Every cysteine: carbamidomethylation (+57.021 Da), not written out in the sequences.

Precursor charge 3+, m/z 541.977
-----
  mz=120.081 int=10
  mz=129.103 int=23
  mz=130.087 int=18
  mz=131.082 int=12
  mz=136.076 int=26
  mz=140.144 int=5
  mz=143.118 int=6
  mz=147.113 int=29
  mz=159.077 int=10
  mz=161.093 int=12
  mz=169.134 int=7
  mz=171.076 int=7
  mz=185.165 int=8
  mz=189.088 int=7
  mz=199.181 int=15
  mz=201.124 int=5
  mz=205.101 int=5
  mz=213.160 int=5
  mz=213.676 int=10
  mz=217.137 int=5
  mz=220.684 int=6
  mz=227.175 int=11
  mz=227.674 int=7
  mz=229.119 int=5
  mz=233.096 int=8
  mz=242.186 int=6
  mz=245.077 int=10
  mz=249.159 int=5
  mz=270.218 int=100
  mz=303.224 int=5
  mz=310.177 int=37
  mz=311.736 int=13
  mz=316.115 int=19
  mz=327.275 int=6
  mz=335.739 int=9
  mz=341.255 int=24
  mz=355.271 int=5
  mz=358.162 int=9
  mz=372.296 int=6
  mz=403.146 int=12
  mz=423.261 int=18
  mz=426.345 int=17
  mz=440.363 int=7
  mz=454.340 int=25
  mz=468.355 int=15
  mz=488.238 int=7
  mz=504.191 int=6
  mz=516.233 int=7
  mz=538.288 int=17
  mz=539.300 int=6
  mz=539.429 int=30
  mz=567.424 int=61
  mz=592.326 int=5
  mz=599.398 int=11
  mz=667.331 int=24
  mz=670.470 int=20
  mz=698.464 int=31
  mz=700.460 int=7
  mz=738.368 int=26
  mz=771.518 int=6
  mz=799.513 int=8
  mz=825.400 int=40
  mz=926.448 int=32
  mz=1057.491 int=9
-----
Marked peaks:
  147.113 y1
  310.177 y2
  423.261 y3
  538.288 y4
  667.331 y5
  738.368 y6
  825.400 y7
  926.448 y8
  1057.491 y9
  341.255 b3
  454.340 b4
  227.674 b4^2
  567.424 b5
  698.464 b6
  799.513 b7
  129.103 y1-H2O
  130.087 y1-NH3
  592.326 b11-H2O^2
  143.118 a2
  426.345 a4
  539.429 a5
  670.470 a6
  771.518 a7
  131.082 int SA-CO
  159.077 int SA
  161.093 int TS-CO
  171.076 int TS-H2O
  189.088 int TS
  199.181 int LL-CO
  201.124 int DL-CO
  205.101 int MT-CO
  227.175 int LL
  229.119 int DL
  233.096 int MT
  242.186 int AK(me3)
  245.077 int ED
  316.115 int AED
  355.271 int AK(me3)L
  358.162 int EDL
  403.146 int SAED
  468.355 int AK(me3)LL
  136.076 Imm-Y
Rank 1: VAK(me3)LLMTSAEDLYK (medium)
Neutral mass: 1622.909 Da

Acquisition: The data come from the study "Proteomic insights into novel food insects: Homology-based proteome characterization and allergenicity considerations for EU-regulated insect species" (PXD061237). Experimental condition: material: dried whole insect powder. Proteolysis was carried out with trypsin. The mass spectrometer was Q Exactive HF.